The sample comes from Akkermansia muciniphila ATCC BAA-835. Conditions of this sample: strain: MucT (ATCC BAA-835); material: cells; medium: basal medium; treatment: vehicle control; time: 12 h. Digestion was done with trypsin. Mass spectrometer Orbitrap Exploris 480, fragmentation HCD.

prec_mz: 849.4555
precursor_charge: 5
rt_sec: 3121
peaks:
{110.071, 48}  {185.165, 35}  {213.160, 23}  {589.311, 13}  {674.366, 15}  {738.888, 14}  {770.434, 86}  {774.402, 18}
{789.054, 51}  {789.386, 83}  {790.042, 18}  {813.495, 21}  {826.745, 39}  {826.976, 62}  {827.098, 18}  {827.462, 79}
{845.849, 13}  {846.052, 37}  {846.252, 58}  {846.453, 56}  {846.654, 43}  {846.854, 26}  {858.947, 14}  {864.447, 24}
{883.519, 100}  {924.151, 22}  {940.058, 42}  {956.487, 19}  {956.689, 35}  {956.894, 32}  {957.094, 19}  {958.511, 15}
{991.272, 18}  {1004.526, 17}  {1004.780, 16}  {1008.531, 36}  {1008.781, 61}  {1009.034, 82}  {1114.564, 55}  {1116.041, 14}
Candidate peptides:
1) VLAMANREAQELNHTYVGTEHLLLGLIRDGDGVAGQILR: toss-up
Explained peaks:
- imm. H, 110.071
- a2, 185.165
- b2, 213.160
- y15(2+), 770.434
- b21(3+), 789.054
- b14(2+), 789.386
- y8, 813.495
- b22(3+), 826.745
- y16(2+), 826.976
- precursor-H2O(5+), 845.849
- precursor-NH3(5+), 846.052
- precursor-NH3(5+) iso1, 846.252
- precursor-NH3(5+) iso2, 846.453
- precursor-NH3(5+) iso3, 846.654
- b23(3+), 864.447
- y17(2+), 883.519
- y18(2+), 940.058
- b9, 956.487